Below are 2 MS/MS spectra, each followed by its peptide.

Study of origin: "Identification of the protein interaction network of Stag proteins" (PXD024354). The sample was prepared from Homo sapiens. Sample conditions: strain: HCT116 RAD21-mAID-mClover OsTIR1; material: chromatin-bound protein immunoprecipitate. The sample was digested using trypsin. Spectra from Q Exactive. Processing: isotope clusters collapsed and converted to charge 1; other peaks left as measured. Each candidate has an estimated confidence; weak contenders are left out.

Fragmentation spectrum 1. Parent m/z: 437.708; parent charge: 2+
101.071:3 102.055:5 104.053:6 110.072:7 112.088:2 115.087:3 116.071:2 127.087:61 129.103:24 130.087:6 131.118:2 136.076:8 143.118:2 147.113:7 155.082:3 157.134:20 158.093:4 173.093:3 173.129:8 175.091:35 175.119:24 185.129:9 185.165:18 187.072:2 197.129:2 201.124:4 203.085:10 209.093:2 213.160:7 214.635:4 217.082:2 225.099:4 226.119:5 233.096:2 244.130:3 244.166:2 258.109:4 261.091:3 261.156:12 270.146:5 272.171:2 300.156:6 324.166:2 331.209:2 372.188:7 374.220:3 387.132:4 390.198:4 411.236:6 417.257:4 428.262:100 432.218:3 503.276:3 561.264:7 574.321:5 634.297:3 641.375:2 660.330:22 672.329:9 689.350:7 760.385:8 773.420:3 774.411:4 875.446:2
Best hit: AMEDPGVR, 0.90
Fragment annotation:
175.12  y1 +R
331.21  y3 +GV
428.26  y4 +P
214.64  y4(2+)
672.33  y6 +ED
203.09  b2 +AM
158.09  y1-NH3
411.24  y4-NH3
175.09  a2
102.06  immonium E
104.05  immonium M
112.09  immonium R-NH3

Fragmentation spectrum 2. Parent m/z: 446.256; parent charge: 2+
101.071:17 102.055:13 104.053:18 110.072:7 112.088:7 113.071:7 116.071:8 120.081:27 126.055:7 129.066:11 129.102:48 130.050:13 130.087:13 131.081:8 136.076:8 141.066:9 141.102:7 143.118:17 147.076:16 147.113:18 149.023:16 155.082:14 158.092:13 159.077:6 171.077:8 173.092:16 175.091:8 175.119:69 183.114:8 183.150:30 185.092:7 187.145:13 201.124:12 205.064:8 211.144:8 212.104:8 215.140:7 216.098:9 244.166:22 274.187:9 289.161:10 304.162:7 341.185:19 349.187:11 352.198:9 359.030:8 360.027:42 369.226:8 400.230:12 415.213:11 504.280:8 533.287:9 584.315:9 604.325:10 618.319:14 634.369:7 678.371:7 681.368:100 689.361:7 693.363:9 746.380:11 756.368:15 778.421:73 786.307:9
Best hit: LPPSQPPR, 0.98
Fragment annotation:
175.12  y1 +R
369.23  y3 +PP
584.32  y5 +SQ
681.37  y6 +P
341.19  y6(2+)
778.42  y7 +P
211.14  b2 +LP
158.09  y1-NH3
352.20  y3-NH3
183.15  a2
101.07  immonium Q
112.09  immonium R-NH3